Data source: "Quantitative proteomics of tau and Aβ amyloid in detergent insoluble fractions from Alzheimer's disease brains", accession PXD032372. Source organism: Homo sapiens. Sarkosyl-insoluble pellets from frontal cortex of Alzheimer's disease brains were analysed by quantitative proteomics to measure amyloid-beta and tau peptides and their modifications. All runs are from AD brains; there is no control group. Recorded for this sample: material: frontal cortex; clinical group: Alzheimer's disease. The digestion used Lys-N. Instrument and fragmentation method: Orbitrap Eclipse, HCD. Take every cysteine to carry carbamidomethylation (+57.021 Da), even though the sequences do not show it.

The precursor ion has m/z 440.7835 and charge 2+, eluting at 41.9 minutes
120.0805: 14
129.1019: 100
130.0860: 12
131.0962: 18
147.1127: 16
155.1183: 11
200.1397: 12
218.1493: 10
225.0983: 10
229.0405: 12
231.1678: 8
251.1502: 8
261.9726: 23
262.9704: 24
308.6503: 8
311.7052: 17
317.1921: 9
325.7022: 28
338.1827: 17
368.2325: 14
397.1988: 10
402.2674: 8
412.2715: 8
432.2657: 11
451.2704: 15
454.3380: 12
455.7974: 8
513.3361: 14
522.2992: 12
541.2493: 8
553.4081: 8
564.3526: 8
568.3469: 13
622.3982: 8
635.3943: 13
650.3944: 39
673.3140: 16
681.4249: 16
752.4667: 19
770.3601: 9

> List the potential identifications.
  KAILSHLV - 99%

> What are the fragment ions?
b2 at 200.1397, y2 at 231.1678, b6-NH3++ at 317.1921, b6++ at 325.7022, internal-LSH at 338.1827, y3 at 368.2325, precursor-NH3++ at 432.2657, b5 at 513.3361, y5 at 568.3469, a6 at 622.3982, b6 at 650.3944, y6 at 681.4249, y7 at 752.4667

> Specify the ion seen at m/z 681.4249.
mz=681.4249; ion=y6; description=the last 6 residues (ILSHLV), charge 1+

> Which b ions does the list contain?
b2, b5 and b6.

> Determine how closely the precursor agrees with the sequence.
That is an error of -2.0 ppm, since the calculated m/z is 440.7844.

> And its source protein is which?
DmX-like protein 1 (DMXL1, Q9Y485), residues 1343 to 1350; the same sequence is also encoded elsewhere (other genes: 1).